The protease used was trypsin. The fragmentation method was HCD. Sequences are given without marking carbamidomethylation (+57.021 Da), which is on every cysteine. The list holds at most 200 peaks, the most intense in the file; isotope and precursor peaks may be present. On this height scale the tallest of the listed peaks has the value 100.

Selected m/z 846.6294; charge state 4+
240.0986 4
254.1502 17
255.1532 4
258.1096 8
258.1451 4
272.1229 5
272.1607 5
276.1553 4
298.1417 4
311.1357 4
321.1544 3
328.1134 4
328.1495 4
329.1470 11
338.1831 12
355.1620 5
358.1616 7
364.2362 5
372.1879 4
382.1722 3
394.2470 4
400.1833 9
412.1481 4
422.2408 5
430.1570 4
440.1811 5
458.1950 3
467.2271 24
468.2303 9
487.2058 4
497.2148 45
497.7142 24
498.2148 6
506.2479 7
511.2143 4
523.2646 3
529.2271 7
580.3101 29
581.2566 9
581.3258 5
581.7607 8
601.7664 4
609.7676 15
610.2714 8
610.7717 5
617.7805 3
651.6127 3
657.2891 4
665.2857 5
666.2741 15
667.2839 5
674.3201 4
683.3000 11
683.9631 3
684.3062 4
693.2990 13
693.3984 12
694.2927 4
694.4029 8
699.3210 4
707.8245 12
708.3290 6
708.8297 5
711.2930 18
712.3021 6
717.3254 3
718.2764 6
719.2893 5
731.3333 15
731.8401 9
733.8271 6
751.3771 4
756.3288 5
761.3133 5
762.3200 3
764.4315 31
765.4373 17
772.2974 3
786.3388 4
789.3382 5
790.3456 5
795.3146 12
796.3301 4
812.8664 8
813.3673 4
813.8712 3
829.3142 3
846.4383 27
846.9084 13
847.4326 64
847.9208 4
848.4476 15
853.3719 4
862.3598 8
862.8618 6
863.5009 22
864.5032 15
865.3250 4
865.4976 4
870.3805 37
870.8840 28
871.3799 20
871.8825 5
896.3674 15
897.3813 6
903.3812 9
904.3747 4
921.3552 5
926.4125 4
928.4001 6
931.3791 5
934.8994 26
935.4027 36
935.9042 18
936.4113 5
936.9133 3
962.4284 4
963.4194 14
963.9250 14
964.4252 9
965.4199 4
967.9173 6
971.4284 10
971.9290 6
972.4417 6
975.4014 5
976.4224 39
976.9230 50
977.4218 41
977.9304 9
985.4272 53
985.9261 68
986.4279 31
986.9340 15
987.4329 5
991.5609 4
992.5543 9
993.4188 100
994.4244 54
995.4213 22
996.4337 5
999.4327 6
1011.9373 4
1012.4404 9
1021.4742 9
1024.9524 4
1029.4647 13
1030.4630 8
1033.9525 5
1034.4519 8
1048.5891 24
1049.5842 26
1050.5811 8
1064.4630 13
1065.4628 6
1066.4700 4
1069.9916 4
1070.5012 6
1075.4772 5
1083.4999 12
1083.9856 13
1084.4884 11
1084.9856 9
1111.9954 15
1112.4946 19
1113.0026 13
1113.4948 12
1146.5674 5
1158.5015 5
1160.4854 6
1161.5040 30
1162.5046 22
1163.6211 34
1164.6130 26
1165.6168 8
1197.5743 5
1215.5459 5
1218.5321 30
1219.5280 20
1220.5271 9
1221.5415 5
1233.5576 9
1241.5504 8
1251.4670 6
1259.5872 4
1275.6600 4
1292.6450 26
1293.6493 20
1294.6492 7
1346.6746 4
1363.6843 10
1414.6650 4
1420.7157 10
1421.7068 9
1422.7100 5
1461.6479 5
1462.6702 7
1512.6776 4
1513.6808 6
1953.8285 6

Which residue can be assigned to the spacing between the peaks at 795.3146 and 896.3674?
Gap 101.0528: threonine (T), residue mass 101.0477.

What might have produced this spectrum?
{"DIEESHPGRPDLDYDETPVGPAPTECTEEK": "99%"}

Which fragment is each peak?
internal PVG	254.1502
internal PVG 13C	255.1532
y2-H2O	258.1451
y2	276.1553
internal ETP	328.1495
b3	358.1616
internal PVGPA	422.2408
y7-NH3++	440.1811
b4	487.2058
y8++	497.2148
y8++ 13C	497.7142
y8++ 13C2	498.2148
y4	506.2479
internal PGRPD	523.2646
y10++	581.2566
y10++ 13C	581.7607
y11++	609.7676
y11++ 13C	610.2714
y11++ 13C2	610.7717
b17+++	657.2891
y5	666.2741
a6	683.3000
a6 13C	684.3062
y13-NH3++	699.3210
y13++	707.8245
y13++ 13C	708.3290
y13++ 13C2	708.8297
b6	711.2930
b6 13C	712.3021
internal PTECTE	718.2764
internal PDLDYD	719.2893
b13++	731.3333
b13++ 13C	731.8401
b7-H2O	790.3456
y6	795.3146
b14++	812.8664
b14++ 13C	813.3673
b14++ 13C2	813.8712
b15++	870.3805
b15++ 13C	870.8840
b15++ 13C2	871.3799
b15++ 13C3	871.8825
y7	896.3674
b16++	934.8994
b16++ 13C	935.4027
b16++ 13C2	935.9042
b16++ 13C3	936.4113
y8-H2O	975.4014
b17-H2O++	976.4224
b17-H2O++ 13C	976.9230
b17-H2O++ 13C2	977.4218
b17-H2O++ 13C3	977.9304
b17++	985.4272
b17++ 13C	985.9261
b17++ 13C2	986.4279
b17++ 13C3	986.9340
y8	993.4188
y8 13C	994.4244
y8 13C2	995.4213
b9	1021.4742
b18-H2O++	1024.9524
b18++	1033.9525
b18++ 13C	1034.4519
y9	1064.4630
y9 13C	1065.4628
y9 13C2	1066.4700
b19++	1083.4999
b20++	1111.9954
b20++ 13C	1112.4946
b20++ 13C2	1113.0026
b20++ 13C3	1113.4948
y10	1161.5040
y10 13C	1162.5046
b11-H2O	1215.5459
y11	1218.5321
y11 13C	1219.5280
y11 13C2	1220.5271
b11	1233.5576
y13	1414.6650
b13	1461.6479
y27++	1513.6808

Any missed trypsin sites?
It has none.

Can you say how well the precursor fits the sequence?
The mass error is +3.0 ppm, as the calculated m/z is 846.6269.

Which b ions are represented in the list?
b3, b4, b6, b9, b11, b13, b14, b15, b16, b17, b18, b19 and b20.

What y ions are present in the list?
y2, y4, y5, y6, y7, y8, y9, y10, y11, y13 and y27.